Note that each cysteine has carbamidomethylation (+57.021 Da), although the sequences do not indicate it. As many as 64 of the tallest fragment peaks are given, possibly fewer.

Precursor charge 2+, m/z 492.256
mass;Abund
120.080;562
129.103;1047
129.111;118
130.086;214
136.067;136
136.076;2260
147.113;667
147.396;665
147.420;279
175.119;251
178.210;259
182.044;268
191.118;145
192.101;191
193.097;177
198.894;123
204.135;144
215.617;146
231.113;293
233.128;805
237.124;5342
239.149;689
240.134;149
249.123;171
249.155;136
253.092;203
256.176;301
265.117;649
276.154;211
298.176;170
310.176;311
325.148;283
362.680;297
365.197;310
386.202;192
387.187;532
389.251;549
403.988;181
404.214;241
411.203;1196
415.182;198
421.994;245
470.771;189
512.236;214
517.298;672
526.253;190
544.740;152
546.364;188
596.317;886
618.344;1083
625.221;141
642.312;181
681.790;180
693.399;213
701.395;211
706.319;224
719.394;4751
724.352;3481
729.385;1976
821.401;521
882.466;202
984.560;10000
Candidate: TYTTLQEK
Confidence in the match: 0.99
Could also be: none in contention
Modified residues: none; Elemental formula: C43H70N10O16; Intensity explained: 38%; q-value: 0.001; Protein match: Tyrosine-protein kinase receptor (LOC113501838, A0A7E5WE26); Residues the ladder does not order: none
Peak assignments:
  147.113 y1
  276.154 y2
  404.214 y3
  517.298 y4
  618.344 y5
  719.394 y6
  882.466 y7
  265.117 b2
  129.103 y1-H2O
  130.086 y1-NH3
  386.202 y3-H2O
  387.187 y3-NH3
  237.124 a2
  136.076 imm(Y)

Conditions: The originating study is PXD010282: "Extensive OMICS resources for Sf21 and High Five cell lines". Organisms in this study: Spodoptera frugiperda and Trichoplusia ni. The sample: strain: High Five; material: cells; extract: tryptic peptides, high pH reversed-phase prefractionated; method: MaxQuant Andromeda peak list, HCD FTMS. Protease used: trypsin. Where isotope peaks gave a fragment's charge, it was converted to its singly charged m/z.